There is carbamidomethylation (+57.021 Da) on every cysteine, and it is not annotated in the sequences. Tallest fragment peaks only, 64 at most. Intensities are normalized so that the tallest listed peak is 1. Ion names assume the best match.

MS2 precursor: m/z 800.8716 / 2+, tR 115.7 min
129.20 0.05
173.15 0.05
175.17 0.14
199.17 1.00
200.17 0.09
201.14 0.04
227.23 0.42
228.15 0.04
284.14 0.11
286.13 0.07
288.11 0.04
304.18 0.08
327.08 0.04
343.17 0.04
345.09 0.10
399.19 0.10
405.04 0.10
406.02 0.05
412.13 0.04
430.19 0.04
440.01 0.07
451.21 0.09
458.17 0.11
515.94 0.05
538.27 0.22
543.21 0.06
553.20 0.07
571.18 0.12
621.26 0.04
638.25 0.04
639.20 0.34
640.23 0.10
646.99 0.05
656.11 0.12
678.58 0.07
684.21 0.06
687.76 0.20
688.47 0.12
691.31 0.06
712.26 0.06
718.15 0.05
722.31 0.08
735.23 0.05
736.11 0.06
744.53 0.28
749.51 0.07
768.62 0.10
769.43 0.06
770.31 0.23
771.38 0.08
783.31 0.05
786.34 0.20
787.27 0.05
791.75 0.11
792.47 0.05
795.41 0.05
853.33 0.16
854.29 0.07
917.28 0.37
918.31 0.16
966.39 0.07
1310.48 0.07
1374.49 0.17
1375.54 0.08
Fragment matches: y1 = 175.17, y2 = 304.18, y3 = 451.21, y4 = 538.27, y5 = 639.20, y6 = 786.34, y7 = 917.28, y8^2 = 515.94, y12 = 1374.49, y12^2 = 687.76, y13^2 = 744.53, b2 = 227.23, b3 = 284.14, b4 = 399.19, b6 = 571.18, b7 = 684.21, y2-18 = 286.13, y5-18 = 621.26, b6-18 = 553.20, a2 = 199.17, a6 = 543.21, precursor-18^2 = 791.75, y5 isotope = 640.23, y6 isotope = 787.27, y7 isotope = 918.31, y12 isotope = 1375.54
Interpretation: LLGDGDLMM(+15.99)TSFER (confidence 75%) or LLGDGDLM(+15.99)MTSFER (confidence 25%)
These differ only in where the modification sits.
Species: Mus musculus; Measured neutral mass: 1599.729 Da

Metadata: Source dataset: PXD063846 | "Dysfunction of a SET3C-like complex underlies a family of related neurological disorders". The material is from Mus musculus. Conditions of this sample: material: cells; treatment: bait: wild-type EGFP-ANKRD11. Digestion: trypsin. MS/MS fragmentation: HCD. The fragment scans are low resolution (about ±0.5 m/z).